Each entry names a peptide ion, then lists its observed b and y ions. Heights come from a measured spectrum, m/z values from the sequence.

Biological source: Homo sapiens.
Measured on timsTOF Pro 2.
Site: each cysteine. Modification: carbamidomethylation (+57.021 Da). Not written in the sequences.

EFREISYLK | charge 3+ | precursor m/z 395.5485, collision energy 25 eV
260.197 | 694 "y_2"
423.260 | 425 "y_3"
433.219 | 801 "b_3"
510.292 | 999 "y_4"
528.298 | 526 "y_8++"
562.262 | 419 "b_4"
623.376 | 257 "y_5"
925.441 | 239 "b_7"

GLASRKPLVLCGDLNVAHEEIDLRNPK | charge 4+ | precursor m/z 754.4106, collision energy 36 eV
412.261 | 440 "b_8++"
461.795 | 498 "b_9++"
485.283 | 297 "b_5"
518.337 | 340 "b_10++"
598.353 | 279 "b_11++"
613.378 | 244 "b_6"
625.828 | 376 "y_10++"
626.863 | 677 "b_12++"
627.394 | 458 "y_5"
661.347 | 290 "y_11++"
684.377 | 508 "b_13++"
740.919 | 79 "b_14++"
742.421 | 505 "y_6"
767.902 | 340 "y_13++"
797.940 | 494 "b_15++"
823.515 | 233 "b_8"
824.444 | 315 "y_14++"
847.475 | 276 "b_16++"
855.505 | 172 "y_7"
910.469 | 405 "y_16++"
922.583 | 415 "b_9"
951.523 | 258 "b_18++"
984.547 | 93 "y_8"
990.484 | 383 "y_17++"
1035.667 | 72 "b_10"
1047.026 | 999 "y_18++"
1096.560 | 440 "y_19++"
1113.590 | 272 "y_9"
1153.102 | 455 "y_20++"
1250.649 | 154 "y_10"
1321.686 | 175 "y_11"

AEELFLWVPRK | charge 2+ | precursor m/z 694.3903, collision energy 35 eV
330.130 | 870 "b_3"
400.267 | 980 "y_3"
443.214 | 638 "b_4"
499.335 | 429 "y_4"
590.282 | 576 "b_5"
685.414 | 932 "y_5"
703.366 | 552 "b_6"
798.498 | 999 "y_6"
889.445 | 300 "b_7"
945.567 | 582 "y_7"
988.514 | 294 "b_8"
1058.651 | 67 "y_8"

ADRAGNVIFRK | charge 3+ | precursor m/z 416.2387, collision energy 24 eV
282.187 | 82 "y_4++"
293.141 | 84 "b_6++"
303.214 | 64 "y_2"
331.721 | 82 "y_5++"
343.172 | 132 "b_3"
399.217 | 85 "b_8++"
414.210 | 64 "b_4"
417.253 | 70 "y_7++"
450.282 | 999 "y_3"
471.231 | 104 "b_5"
530.822 | 66 "y_9++"
550.802 | 12 "b_10++"
563.366 | 657 "y_4"
585.274 | 782 "b_6"
588.336 | 124 "y_10++"
662.435 | 46 "y_5"
684.342 | 234 "b_7"
776.478 | 33 "y_6"
797.426 | 46 "b_8"

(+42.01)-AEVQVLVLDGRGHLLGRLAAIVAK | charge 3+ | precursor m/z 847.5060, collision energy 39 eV
243.098 | 999 "b_2"
342.166 | 676 "b_3"
470.225 | 647 "b_4"
562.879 | 783 "y_11++"
569.293 | 453 "b_5"
682.377 | 589 "b_6"
766.481 | 560 "y_15++"
781.445 | 237 "b_7"
823.994 | 446 "y_16++"
850.478 | 489 "b_16++"
880.536 | 661 "y_17++"
928.529 | 654 "b_17++"
930.070 | 819 "y_18++"
985.071 | 417 "b_18++"
986.613 | 633 "y_19++"
1011.667 | 719 "y_10"
1036.147 | 374 "y_20++"
1100.176 | 956 "y_21++"
1112.650 | 589 "b_21++"
1124.751 | 726 "y_11"
1162.184 | 439 "b_22++"
1197.703 | 712 "b_23++"

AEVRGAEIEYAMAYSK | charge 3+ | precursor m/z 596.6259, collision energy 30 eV
300.147 | 805 "y_5++"
357.182 | 475 "b_7++"
397.208 | 648 "y_3"
456.257 | 293 "b_4"
468.245 | 726 "y_4"
478.246 | 285 "b_9++"
513.278 | 285 "b_5"
538.260 | 376 "y_9++"
559.777 | 590 "b_10++"
584.315 | 433 "b_6"
599.286 | 999 "y_5"
670.323 | 719 "y_6"
713.358 | 929 "b_7"
744.861 | 235 "y_13++"
794.395 | 487 "y_14++"
826.442 | 970 "b_8"
833.386 | 665 "y_7"
955.484 | 503 "b_9"
962.429 | 409 "y_8"
1075.513 | 483 "y_9"
1118.548 | 636 "b_10"
1189.585 | 37 "b_11"

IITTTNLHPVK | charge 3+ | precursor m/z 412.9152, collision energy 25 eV
343.234 | 946 "y_3"
455.261 | 999 "y_8++"
707.420 | 318 "y_6"
808.468 | 651 "y_7"
909.515 | 620 "y_8"

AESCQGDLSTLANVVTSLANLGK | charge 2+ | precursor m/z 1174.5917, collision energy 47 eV
502.298 | 394 "y_5"
615.382 | 538 "y_6"
803.462 | 730 "y_8"
861.341 | 999 "b_8"
902.531 | 749 "y_9"
948.373 | 663 "b_9"
1001.599 | 413 "y_10"
1347.584 | 615 "b_13"
1400.811 | 317 "y_14"
1446.653 | 577 "b_14"
1487.843 | 125 "y_15"
1545.721 | 96 "b_15"